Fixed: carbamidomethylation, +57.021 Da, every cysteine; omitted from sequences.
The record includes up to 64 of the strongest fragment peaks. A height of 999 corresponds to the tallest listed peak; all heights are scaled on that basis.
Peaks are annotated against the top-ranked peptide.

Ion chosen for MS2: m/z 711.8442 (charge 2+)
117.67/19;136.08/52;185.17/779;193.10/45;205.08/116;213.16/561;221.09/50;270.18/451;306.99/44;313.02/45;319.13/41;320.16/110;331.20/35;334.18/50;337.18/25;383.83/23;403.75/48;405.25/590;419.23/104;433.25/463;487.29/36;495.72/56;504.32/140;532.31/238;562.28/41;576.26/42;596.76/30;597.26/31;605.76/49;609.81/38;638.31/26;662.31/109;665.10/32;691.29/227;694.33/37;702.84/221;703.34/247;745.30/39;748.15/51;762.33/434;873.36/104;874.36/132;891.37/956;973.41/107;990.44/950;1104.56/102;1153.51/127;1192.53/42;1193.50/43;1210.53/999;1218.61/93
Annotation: {"y2 +GE": 205.08, "y3 +N": 319.13, "y5 +KE": 576.26, "y6 +D": 691.29, "y7 +A": 762.33, "y8 +E": 891.37, "y9 +V": 990.44, "y9^2+": 495.72, "y10 +Y": 1153.51, "y11 +G": 1210.53, "y11^2+": 605.76, "y12^2+ +L": 662.31, "b2 +VL": 213.16, "b3 +G": 270.18, "b4 +Y": 433.25, "b5 +V": 532.31, "b10": 1104.56, "b11 +N": 1218.61, "b11^2+": 609.81, "b12^2+ +G": 638.31, "y7-17": 745.30, "y8-18": 873.36, "y8-17": 874.36, "y9-17": 973.41, "y11-18": 1192.53, "y11-17": 1193.50, "y11-18^2+": 596.76, "y11-17^2+": 597.26, "a2": 185.17, "a4": 405.25, "a5": 504.32, "p-18^2+": 702.84, "p-17^2+": 703.34, "internal-GY-28": 193.10, "internal-GY": 221.09, "internal-GYV": 320.16, "internal-LGY": 334.18, "imm. Y": 136.08}
Shortlist:
* VLGYVEADKENGE (prob. 99%)
Modifications: none; Elemental formula: C61H95N15O24; Calculated mass: 1421.6674 Da; Precursor error: +4.5 ppm; Residues the ladder does not order: K9-E10

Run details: The sample was sourced from Homo sapiens. Peptide fragmentation: HCD.